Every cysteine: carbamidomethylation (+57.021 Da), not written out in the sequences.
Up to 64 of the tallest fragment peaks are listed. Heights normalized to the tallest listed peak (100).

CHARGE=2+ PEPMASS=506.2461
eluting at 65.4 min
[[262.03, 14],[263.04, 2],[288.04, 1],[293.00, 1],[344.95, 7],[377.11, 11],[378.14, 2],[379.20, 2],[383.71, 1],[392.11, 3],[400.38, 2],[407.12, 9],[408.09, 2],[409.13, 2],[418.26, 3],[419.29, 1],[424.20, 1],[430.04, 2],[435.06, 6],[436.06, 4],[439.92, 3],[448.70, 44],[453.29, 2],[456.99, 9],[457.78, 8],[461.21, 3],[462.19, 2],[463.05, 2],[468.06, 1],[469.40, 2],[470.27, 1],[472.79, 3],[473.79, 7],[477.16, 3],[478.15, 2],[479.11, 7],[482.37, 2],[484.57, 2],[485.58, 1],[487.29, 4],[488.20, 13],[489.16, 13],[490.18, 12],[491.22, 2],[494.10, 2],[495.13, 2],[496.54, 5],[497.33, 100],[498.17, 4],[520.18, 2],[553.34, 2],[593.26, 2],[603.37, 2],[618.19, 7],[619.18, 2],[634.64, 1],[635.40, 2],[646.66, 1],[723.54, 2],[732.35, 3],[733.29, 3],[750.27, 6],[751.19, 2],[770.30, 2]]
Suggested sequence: QLS(ph)LLDSR
Chance of being right: 99%
Lower-ranked matches: none close
Molecular formula: C39H71N12O17P | Monoisotopic mass: 1010.4798 Da | Precursor error: -2.1 ppm | Backbone bonds with an ion: 3 of 7 | Observed mass: 1010.478 Da
Fragment matches: y2 (262.03), y3 (377.11), y6 (770.30), b5 (635.40), b6 (750.27), b3-17 (392.11), b4-98 (424.20), b5-17 (618.19), b6-18 (732.35), b6-17 (733.29), precursor-98(2+) (456.99), precursor-18(2+) (497.33), y3 13C (378.14), b5-17 13C (619.18), b6 13C (751.19)

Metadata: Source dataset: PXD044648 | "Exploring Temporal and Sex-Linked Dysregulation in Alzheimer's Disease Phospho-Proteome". Taxon: Mus musculus. Sample conditions: material: hippocampus; time: 9 months of age; extract: TiO2-enriched phosphopeptides. Proteins were subjected to digestion with trypsin. Instrument and fragmentation method: LTQ Orbitrap Elite, CID. Expect fragment mass errors of up to 0.5 m/z.